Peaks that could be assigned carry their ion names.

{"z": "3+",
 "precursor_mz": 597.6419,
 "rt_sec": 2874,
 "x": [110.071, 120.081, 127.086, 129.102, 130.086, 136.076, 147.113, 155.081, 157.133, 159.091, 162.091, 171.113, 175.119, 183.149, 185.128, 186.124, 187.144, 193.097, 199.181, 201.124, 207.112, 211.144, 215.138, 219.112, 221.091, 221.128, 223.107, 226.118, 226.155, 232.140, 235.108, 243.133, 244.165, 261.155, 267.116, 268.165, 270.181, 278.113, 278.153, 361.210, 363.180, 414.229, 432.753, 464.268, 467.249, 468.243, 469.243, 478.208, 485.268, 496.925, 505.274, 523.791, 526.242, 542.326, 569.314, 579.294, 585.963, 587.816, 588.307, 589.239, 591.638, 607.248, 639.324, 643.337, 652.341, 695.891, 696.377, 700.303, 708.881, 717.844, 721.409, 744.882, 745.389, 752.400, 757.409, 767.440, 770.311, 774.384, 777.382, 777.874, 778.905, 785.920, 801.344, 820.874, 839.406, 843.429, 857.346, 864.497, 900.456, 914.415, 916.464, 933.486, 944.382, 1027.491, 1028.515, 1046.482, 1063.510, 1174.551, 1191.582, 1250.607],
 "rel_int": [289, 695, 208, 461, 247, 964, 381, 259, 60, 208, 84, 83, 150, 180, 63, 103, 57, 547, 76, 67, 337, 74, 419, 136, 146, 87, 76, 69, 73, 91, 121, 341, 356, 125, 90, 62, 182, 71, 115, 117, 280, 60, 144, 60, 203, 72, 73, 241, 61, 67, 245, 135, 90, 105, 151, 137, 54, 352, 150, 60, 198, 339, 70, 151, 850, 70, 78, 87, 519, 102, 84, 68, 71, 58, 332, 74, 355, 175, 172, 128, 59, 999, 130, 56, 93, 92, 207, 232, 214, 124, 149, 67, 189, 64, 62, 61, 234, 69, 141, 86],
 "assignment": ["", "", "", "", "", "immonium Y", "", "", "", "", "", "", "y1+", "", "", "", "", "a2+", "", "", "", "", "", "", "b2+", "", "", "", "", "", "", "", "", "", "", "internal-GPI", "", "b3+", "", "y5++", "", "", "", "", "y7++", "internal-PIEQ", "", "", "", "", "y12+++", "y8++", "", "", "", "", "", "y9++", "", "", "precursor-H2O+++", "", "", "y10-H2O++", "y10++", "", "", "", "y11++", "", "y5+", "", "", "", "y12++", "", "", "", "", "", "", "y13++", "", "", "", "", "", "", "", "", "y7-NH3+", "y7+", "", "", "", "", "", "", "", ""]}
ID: GYGPIEQLPDYNRIR (almost certain, 99%)
Modified residues: none | Formula: C80H123N23O24 | Monoisotopic mass: 1789.9111 Da | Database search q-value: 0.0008 | Order not shown by the fragments: G1-Y2, P9-D10, Y11-I14

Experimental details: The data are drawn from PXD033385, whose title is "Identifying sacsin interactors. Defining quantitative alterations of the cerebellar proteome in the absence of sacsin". Species in the dataset: Homo sapiens and Mus musculus. Experimental condition: strain: C57BL/6; material: cerebellum; genotype: Sacs knockout; extract: whole tissue lysate (8 M urea); method: Orbitrap Exploris 480. Digestion of the proteins employed trypsin. Tandem mass spectra were obtained by HCD.